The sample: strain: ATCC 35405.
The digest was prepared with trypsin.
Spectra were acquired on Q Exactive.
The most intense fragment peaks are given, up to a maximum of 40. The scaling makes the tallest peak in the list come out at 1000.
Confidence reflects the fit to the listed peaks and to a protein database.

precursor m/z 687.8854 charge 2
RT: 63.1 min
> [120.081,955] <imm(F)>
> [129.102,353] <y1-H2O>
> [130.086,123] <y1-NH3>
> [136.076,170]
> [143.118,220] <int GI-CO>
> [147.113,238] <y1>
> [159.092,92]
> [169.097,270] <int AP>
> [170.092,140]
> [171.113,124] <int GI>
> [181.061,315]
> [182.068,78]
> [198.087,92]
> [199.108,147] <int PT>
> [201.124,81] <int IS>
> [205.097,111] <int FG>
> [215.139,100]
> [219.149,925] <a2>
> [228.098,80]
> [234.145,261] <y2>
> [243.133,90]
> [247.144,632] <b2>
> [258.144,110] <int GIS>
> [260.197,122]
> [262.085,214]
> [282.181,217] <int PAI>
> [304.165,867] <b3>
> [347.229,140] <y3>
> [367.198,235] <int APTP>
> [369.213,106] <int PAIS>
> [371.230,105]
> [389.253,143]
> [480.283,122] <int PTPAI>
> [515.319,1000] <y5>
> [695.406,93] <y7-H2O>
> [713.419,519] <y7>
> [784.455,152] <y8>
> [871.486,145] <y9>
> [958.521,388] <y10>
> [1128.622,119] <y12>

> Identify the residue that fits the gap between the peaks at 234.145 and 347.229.
Observed difference: 113.084. Matching residue: leucine or isoleucine (L/I). Residue mass: 113.084.

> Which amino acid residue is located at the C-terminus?
Lysine (K).

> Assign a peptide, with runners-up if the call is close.
VFGISSAPTPAISK - 99%